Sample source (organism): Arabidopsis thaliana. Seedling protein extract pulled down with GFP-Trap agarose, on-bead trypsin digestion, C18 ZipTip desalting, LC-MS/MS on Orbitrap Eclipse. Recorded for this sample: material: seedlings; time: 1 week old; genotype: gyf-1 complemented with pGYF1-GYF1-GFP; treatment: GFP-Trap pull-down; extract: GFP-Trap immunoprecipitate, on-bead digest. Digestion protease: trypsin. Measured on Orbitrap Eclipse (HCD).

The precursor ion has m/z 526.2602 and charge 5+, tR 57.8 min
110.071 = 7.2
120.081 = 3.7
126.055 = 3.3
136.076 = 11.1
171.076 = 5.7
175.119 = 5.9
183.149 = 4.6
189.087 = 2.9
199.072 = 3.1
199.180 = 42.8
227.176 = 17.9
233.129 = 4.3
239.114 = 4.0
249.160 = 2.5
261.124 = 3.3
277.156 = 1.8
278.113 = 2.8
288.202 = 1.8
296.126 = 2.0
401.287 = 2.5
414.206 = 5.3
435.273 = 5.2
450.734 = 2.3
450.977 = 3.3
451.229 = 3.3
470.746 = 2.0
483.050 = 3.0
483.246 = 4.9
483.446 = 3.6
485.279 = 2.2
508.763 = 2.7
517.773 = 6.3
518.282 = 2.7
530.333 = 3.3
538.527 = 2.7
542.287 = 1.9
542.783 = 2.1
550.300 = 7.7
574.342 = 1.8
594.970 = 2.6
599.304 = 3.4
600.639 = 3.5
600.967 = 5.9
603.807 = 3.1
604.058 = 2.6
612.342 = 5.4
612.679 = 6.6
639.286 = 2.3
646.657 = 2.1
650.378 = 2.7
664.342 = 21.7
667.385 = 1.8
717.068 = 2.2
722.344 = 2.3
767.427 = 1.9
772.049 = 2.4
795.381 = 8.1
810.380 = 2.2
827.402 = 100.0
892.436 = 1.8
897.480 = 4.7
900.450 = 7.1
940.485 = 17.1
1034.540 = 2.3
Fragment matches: immonium Y (136.076); y12 2+ (795.381); immonium H (110.071); y14 2+ (900.450); y8 2+ (517.773); y1 (175.119); y7 (897.480); immonium F (120.081); y14 3+ (600.639); y9 2+ (599.304); y4 (530.333); b2-H2O (199.072); a2 (189.087); y8-H2O 2+ (508.763); y3 (401.287); y18 3+ (772.049); y8 (1034.540); b7-H2O (810.380); b3-H2O (296.126); y2 (288.202); y5 (667.385)
Proposed peptide: ESPYLTHPIFNMYHTEHELLR [99%]
Chemical formula: C120H175N31O34S
Monoisotopic mass: 2626.2638 Da